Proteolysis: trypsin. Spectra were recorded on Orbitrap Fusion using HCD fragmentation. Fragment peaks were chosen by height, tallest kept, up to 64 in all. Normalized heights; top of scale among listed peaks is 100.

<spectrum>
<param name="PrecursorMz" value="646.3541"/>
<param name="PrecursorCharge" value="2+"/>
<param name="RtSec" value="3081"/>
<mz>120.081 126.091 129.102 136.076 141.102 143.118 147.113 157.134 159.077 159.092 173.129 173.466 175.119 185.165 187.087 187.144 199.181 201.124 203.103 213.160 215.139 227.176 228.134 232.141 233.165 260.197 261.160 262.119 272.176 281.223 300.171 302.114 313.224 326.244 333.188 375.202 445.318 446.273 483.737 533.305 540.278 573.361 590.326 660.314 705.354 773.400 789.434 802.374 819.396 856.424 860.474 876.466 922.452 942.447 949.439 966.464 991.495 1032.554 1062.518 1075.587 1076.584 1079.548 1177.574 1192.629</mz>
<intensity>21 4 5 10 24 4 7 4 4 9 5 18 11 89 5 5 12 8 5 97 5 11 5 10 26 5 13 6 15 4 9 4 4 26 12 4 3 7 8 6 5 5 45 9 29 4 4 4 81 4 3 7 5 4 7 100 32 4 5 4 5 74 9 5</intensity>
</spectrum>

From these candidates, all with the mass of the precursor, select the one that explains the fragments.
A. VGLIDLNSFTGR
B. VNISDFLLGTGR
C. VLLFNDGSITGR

Answer: C

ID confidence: secure, 99%
Assigned peaks: 175.119 = y1, 232.141 = y2, 333.188 = y3, 446.273 = y4, 533.305 = y5, 590.326 = y6, 705.354 = y7, 819.396 = y8, 966.464 = y9, 483.737 = y9(2+), 1079.548 = y10, 540.278 = y10(2+), 1192.629 = y11, 213.160 = b2, 326.244 = b3, 802.374 = y8-NH3, 949.439 = y9-NH3, 1062.518 = y10-NH3, 185.165 = a2, 159.077 = int. TG, 173.129 = int. SI-CO, 187.144 = int. IT-CO, 199.181 = int. LL-CO, 201.124 = int. SI, 215.139 = int. IT, 227.176 = int. LL, 233.165 = int. LF-CO, 261.160 = int. LF, 262.119 = int. FN, 375.202 = int. LFN, 120.081 = F immonium